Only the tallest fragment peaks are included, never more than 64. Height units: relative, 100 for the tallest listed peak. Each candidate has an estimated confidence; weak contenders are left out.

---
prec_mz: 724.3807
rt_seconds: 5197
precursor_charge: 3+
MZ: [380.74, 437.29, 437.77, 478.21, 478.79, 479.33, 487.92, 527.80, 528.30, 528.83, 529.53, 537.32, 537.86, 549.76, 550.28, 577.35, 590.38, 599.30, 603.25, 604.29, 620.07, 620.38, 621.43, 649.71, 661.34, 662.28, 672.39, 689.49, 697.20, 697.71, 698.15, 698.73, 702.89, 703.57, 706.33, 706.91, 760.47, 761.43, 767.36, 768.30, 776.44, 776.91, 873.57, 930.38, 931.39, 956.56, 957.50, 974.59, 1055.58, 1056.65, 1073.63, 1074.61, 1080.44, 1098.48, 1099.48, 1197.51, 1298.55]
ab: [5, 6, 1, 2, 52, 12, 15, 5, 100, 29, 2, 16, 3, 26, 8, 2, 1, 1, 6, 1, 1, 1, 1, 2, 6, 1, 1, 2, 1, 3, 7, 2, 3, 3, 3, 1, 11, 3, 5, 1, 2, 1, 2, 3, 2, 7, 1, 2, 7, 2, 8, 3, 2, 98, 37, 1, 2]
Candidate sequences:
1) (+304.21)-VADAVITVPAYFNDSER 0.99
Modified residues: a TMTpro tag on the N-terminus
Precursor mass error: -1.3 ppm
Share of listed intensity explained: 72%
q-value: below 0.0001
From protein: Chaperone protein DnaK (dnaK, A0ABY3WCL9)
Fragment ions:
380.74 → b5^2+
437.29 → b6^2+
487.92 → b7^2+
528.30 → b8-H2O^2+
537.32 → b8^2+
549.76 → y9^2+
603.25 → y5-NH3
604.29 → y5-NH3 iso1
649.71 → y11^2+
661.34 → b4
662.28 → b4 iso1
702.89 → b11^2+
706.33 → y12^2+
760.47 → b5
761.43 → b5 iso1
767.36 → y6
768.30 → y6 iso1
776.44 → b12^2+
930.38 → y7
931.39 → y7 iso1
956.56 → b7-H2O
957.50 → b7-H2O iso1
1055.58 → b8-H2O
1056.65 → b8-H2O iso1
1073.63 → b8
1074.61 → b8 iso1
1098.48 → y9
1099.48 → y9 iso1
1197.51 → y10

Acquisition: Organism of origin: Streptomyces formicae. Conditions of this sample: material: whole-cell biomass; medium: SFM agar; time: 5 days growth. The proteins had been digested by trypsin. The peptide ions were fragmented by CID; the mass spectrometer was Orbitrap Eclipse. Fragment m/z values are accurate only to about 0.5.